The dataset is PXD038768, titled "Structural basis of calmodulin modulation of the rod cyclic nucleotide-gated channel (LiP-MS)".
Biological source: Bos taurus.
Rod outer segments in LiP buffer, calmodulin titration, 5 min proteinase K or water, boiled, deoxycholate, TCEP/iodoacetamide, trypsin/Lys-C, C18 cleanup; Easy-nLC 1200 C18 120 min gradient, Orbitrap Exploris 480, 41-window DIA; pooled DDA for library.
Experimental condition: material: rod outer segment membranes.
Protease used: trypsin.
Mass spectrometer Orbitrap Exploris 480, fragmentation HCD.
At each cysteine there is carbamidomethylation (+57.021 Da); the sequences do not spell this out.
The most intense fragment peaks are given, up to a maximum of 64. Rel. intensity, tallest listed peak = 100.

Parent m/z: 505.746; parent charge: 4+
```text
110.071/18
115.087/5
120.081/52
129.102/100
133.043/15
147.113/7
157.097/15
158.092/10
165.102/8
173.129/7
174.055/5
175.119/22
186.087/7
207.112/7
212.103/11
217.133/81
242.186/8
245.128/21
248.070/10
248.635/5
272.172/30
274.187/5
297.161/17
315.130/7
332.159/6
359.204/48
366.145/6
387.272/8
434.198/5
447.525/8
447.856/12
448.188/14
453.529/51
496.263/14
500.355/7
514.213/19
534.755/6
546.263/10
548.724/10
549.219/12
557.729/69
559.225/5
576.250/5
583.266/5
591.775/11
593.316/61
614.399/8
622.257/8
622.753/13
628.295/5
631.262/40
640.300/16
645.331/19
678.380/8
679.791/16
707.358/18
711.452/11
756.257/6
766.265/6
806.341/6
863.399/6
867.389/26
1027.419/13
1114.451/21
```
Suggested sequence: NAELEAIPNSGMDHTHRK (0.90)
Modifications: none
Molecular formula: C83H134N28O29S
Calculated monoisotopic mass: 2018.9592 Da
Backbone bonds with an ion: 8 of 17
What each peak is:
147.11  y1 +K
678.38  y5
534.76  y9++
591.78  y10++ +N
640.30  y11++ +P
186.09  b2 +NA
315.13  b3 +E
628.30  b6 +LEA
129.10  y1-H2O
583.27  y10-NH3++
158.09  a2
110.07  immonium H